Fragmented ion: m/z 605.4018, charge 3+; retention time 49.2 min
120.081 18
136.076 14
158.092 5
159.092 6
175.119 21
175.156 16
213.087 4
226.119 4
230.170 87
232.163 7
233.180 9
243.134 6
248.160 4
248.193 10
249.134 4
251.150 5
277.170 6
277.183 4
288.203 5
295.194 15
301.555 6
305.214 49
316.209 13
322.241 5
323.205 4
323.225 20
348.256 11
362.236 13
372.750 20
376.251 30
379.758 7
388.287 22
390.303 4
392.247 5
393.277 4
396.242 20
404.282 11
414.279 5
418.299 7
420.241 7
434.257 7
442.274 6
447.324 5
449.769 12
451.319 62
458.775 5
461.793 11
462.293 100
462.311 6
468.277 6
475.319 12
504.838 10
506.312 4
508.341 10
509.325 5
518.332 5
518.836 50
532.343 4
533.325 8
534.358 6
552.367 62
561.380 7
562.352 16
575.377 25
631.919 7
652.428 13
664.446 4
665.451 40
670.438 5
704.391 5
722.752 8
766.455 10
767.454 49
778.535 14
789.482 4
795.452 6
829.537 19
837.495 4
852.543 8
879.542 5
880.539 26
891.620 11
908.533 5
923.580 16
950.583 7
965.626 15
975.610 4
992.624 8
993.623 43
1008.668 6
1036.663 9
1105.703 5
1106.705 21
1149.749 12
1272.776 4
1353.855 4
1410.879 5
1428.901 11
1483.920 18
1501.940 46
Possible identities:
1) [+304.2071]-AK[+304.2071]DLIITK[+304.2071] - very high, 98%
Modifications: a TMTpro tag on the N-terminus, a TMTpro tag on K2 and a TMTpro tag on K8; Calculated monoisotopic mass: 1813.1859 Da; Error: -1.3 ppm; Matched intensity: 36%; Backbone bonds with an ion: 6 of 7; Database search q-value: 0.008; Precursor neutral mass: 1813.184 Da; Order taken from the database: K2-D3
Peak assignments: y1 +K[+304.2071] = 451.32, y2 +T = 552.37, y3 +I = 665.45, y4 +I = 778.54, y5 +L = 891.62, b1 +[+304.2071]-A = 376.25, b3 +K[+304.2071]D = 923.58, b3²⁺ = 462.29, b4 +L = 1036.66, b4²⁺ = 518.84, b5 +I = 1149.75, b5²⁺ = 575.38, b6²⁺ +I = 631.92, y2-H2O = 534.36, a1 = 348.26, a4 = 1008.67, intact tag = 305.21

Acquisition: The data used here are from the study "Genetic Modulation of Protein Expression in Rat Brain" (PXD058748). Derived from Rattus norvegicus. Recorded for this sample: material: whole brain. Enzymatic digestion was performed using trypsin. Instrument: Orbitrap Fusion; fragmentation: HCD.